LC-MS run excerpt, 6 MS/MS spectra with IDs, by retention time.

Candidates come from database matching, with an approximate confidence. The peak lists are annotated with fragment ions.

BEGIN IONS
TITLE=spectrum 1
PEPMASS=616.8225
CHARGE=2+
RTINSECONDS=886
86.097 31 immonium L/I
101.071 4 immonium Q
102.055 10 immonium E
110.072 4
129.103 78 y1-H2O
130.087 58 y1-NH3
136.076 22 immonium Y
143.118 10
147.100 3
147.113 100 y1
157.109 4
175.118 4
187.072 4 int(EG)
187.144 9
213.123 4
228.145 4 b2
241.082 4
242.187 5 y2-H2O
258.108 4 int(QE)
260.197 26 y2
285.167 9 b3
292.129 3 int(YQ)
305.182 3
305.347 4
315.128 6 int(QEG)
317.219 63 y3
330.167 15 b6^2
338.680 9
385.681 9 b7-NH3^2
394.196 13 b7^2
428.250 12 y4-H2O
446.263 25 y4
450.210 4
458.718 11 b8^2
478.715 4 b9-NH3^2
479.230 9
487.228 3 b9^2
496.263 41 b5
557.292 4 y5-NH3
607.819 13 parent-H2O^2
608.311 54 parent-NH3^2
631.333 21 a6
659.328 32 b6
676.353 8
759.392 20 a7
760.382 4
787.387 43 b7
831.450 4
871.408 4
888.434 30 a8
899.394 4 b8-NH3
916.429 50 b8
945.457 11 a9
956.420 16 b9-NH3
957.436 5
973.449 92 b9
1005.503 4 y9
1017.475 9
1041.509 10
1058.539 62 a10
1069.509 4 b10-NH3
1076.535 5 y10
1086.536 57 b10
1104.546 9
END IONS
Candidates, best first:
* RAGPNYQEGLK, 0.99

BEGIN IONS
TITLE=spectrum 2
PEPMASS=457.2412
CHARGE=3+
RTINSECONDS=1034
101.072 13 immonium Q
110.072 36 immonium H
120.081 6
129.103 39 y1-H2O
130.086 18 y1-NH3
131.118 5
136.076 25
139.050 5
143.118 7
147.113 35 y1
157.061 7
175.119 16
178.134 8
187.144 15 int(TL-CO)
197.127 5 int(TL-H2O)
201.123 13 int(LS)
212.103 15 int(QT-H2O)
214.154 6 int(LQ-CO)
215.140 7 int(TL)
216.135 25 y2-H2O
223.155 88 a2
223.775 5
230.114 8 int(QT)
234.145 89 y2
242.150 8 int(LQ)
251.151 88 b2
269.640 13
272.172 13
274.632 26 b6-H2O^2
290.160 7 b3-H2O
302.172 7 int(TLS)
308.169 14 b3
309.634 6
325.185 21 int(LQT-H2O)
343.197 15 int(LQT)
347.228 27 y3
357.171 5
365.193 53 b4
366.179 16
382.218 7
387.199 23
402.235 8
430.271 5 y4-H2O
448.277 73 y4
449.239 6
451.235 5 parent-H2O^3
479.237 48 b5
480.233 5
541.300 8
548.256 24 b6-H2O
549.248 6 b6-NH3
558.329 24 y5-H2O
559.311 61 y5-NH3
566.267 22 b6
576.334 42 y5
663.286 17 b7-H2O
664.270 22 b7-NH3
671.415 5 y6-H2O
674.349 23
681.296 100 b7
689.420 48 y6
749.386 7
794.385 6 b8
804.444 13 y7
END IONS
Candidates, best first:
* HIGGNSDLQTLSK, 0.99

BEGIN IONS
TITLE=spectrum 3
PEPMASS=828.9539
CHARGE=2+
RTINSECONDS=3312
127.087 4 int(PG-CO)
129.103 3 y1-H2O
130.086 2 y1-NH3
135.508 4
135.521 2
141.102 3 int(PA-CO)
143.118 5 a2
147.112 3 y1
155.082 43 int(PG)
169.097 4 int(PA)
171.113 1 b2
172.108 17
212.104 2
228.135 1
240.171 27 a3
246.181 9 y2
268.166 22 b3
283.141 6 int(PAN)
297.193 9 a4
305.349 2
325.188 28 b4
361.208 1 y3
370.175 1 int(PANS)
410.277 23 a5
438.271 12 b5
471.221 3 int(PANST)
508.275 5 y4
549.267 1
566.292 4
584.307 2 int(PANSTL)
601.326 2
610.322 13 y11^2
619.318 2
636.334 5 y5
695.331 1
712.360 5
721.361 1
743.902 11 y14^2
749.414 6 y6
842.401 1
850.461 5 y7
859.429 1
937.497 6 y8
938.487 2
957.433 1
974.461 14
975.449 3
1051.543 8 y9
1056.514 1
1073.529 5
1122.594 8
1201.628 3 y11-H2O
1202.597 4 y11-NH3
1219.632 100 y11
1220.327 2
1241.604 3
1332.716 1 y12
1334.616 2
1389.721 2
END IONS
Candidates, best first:
* GLPGIPANSTLQFDVK, 0.99

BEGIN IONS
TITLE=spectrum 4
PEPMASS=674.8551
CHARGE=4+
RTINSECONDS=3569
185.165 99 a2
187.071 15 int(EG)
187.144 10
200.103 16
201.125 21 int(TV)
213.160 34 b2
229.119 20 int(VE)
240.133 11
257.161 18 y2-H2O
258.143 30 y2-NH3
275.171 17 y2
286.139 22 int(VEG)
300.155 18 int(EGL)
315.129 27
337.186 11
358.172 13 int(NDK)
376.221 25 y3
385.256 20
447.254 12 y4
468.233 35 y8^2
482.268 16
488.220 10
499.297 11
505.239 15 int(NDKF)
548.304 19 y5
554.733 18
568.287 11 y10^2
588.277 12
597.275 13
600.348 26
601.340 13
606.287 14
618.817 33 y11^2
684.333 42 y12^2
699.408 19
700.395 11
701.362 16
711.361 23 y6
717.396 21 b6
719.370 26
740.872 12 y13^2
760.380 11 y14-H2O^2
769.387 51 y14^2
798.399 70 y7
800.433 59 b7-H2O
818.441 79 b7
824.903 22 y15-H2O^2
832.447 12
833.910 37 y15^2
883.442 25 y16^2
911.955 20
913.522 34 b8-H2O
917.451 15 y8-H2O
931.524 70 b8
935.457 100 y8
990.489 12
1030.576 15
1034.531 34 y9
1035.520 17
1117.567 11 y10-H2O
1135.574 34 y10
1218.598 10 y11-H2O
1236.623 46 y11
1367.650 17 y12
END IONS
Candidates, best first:
* VINDKFTIVEGLMTTVHSYTATQK, 0.99

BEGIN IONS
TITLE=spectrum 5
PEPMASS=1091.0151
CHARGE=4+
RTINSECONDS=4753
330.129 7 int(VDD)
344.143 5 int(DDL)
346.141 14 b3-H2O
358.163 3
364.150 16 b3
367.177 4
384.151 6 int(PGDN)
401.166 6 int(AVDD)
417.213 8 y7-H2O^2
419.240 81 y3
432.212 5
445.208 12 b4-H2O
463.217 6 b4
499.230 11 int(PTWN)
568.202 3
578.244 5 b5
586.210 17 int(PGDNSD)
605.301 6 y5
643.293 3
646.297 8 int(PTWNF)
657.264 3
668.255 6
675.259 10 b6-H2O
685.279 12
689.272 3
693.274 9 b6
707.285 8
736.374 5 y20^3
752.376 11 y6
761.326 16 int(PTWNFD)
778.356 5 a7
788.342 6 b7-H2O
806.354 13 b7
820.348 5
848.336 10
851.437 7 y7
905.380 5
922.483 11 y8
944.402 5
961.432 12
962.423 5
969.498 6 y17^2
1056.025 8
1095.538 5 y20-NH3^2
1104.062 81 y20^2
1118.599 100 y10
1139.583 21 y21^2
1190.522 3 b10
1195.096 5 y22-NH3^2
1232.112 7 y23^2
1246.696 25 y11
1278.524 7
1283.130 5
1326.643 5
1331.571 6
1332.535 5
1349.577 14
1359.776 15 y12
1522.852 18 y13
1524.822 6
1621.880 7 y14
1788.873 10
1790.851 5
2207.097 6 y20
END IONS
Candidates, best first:
* EYAVDDLPTWNFDGSSTGQAPGDNSDVYLKPVAVFADPFR, 0.99

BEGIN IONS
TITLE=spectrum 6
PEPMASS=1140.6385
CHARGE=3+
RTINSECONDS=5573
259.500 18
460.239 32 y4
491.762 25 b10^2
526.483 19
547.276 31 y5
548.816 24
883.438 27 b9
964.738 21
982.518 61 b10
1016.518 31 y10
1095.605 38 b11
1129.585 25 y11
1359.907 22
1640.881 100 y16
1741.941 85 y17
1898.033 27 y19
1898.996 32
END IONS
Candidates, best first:
* DATKADAPLVLLSAGVGVTPLTSILDAVLASPESK, 0.90

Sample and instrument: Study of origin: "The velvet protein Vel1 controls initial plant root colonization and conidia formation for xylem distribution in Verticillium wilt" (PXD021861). Sample species: Verticillium dahliae JR2. Sample details: strain: JR2; material: vegetative mycelium; medium: potato dextrose medium; time: 72 h growth; extract: GFP-Trap affinity pull-down eluate. The digestion used trypsin. Acquisition details: instrument Q Exactive HF, fragmentation HCD.